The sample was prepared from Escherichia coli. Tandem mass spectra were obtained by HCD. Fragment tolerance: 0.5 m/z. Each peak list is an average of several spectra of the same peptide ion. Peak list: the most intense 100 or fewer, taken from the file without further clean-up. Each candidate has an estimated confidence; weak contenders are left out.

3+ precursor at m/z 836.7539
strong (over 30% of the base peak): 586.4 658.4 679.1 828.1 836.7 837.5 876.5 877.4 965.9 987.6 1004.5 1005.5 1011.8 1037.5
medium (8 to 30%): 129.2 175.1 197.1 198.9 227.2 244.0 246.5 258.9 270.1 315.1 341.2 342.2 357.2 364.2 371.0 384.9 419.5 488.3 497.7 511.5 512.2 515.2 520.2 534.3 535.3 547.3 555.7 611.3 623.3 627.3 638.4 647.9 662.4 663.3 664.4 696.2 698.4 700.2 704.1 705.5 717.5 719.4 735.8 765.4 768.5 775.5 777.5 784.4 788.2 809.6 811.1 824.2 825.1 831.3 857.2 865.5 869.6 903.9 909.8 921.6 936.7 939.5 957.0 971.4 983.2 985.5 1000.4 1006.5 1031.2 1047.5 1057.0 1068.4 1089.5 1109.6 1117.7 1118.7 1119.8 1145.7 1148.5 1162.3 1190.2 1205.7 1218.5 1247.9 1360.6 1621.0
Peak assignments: 175.1 y1 +R, 534.3 y4 +DML, 662.4 y5 +Q, 775.5 y6 +I, 876.5 y7 +T, 1004.5 y8 +Q, 1117.7 y9 +L, 488.3 b4, 1148.5 b10, 357.2 b3-H2O, 717.5 b6-NH3, 987.6 b17 2+ or y8-NH3, 877.4 y7 iso1, 1005.5 y8 iso1, 1118.7 y9 iso1
Rank 1: MDKIFVDEAVNELQTIQDMLR
Posterior probability: 99%
Modifications: none
Chemical formula: C108H178N28O36S2
Monoisotopic mass: 2507.2400 Da
Bond coverage: 9 of 20
Source protein: Ribosomal protein uL3 glutamine methyltransferase (prmB, P39199)
Protein's organism: Escherichia coli
Order not fixed by the main ion series: M1-I4, F5-V10, N11-E12, D18-L20